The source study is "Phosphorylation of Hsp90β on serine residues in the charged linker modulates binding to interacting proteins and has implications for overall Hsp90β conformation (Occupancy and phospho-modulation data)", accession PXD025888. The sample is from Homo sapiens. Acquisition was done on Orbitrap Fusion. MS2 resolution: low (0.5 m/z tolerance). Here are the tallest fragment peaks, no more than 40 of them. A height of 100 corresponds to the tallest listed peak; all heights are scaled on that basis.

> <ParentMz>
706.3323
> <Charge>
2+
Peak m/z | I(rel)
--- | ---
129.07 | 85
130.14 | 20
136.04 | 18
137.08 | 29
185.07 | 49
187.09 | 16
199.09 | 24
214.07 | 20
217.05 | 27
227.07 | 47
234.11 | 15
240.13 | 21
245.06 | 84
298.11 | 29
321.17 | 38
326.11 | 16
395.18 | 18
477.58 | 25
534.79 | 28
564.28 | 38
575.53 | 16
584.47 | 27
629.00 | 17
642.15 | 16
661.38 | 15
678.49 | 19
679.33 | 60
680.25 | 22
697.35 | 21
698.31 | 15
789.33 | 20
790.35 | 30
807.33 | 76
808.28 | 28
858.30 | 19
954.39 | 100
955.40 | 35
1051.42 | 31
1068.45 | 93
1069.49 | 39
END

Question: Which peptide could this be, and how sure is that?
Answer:
1. EDVNFQDNEK(+8)R(+10) (0.99)

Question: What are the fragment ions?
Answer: {"y1": 185.07, "y2": 321.17, "y4": 564.28, "y5": 679.33, "y6": 807.33, "y7": 954.39, "y8": 1068.45, "y8 2+": 534.79, "y9 2+": 584.47, "b2": 245.06, "y5-H2O": 661.38, "y6-H2O": 789.33, "y6-NH3": 790.35, "y6-H2O 2+": 395.18, "y8-NH3": 1051.42, "b2-H2O": 227.07, "b3-H2O": 326.11, "a2": 217.05, "parent-H2O 2+": 697.35, "y5 M+1": 680.25, "y6 M+1": 808.28, "y7 M+1": 955.40, "y8 M+1": 1069.49}

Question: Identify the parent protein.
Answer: Serine/threonine-protein phosphatase 6 regulatory ankyrin repeat subunit A (ANKRD28, O15084), residues 32 to 42.

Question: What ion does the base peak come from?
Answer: The peak at m/z 954.39 is assigned to y7, which represents the last 7 residues (FQDNEKR), charge 1+.

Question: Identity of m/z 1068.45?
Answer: The annotation at m/z 1068.45 is y8, which stands for the last 8 residues (NFQDNEKR), charge 1+.

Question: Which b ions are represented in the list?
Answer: b2.